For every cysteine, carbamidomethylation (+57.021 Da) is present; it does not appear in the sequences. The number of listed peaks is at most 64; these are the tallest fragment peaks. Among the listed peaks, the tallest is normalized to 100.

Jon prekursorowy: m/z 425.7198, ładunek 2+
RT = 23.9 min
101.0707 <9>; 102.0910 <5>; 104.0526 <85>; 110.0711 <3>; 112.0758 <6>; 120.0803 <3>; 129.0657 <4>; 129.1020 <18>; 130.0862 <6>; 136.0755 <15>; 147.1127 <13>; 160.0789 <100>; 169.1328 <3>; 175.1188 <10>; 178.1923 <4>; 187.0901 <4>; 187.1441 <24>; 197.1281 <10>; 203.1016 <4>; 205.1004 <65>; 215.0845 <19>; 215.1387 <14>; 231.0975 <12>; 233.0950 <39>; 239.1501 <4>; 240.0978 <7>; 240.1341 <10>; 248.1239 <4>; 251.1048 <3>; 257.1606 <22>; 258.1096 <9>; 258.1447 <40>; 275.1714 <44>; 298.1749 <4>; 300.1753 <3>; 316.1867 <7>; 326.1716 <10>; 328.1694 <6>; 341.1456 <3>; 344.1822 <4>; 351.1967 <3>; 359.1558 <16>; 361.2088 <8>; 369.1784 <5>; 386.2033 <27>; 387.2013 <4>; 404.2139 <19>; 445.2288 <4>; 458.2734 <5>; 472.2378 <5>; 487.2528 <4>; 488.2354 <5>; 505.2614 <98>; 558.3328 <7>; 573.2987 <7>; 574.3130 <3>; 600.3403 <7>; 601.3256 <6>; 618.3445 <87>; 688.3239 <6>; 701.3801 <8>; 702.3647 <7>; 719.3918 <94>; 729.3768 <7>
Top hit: MTITEQK, probability 99%
Elemental formula: C35H63N9O13S; Calculated monoisotopic mass: 849.4266 Da; Mass error: -1.8 ppm; Matched intensity: 78%; From protein: ATP-binding cassette sub-family D member 3 (ABCD3, P28288); Location: 254-260; Stretches of unproven order: none
Matched peaks:
  147.1127 y1
  275.1714 y2
  404.2139 y3
  505.2614 y4
  618.3445 y5
  719.3918 y6
  233.0950 b2
  129.1020 y1-18
  130.0862 y1-17
  257.1606 y2-18
  258.1447 y2-17
  386.2033 y3-18
  487.2528 y4-18
  488.2354 y4-17
  600.3403 y5-18
  701.3801 y6-18
  702.3647 y6-17
  351.1967 y6-18^2
  215.0845 b2-18
  328.1694 b3-18
  205.1004 a2
  187.1441 internal TI-28
  197.1281 internal TI-18
  203.1016 internal TE-28
  215.1387 internal TI
  231.0975 internal TE
  240.0978 internal EQ-18
  258.1096 internal EQ
  298.1749 internal TIT-18
  316.1867 internal TIT
  326.1716 internal ITE-18
  341.1456 internal TEQ-18
  344.1822 internal ITE
  359.1558 internal TEQ
  445.2288 internal TITE
  472.2378 internal ITEQ
  101.0707 imm(Q)
  104.0526 imm(M)

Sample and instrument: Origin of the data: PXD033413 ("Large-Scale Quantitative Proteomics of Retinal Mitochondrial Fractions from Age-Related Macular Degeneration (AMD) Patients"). The sample analysed here came from Homo sapiens. The sample: material: retinal pigment epithelium, organelle-enriched fraction; clinical group: early AMD (Minnesota Grading System stage 2). Protein cleavage by trypsin. Instrument for these spectra: Orbitrap Fusion Lumos.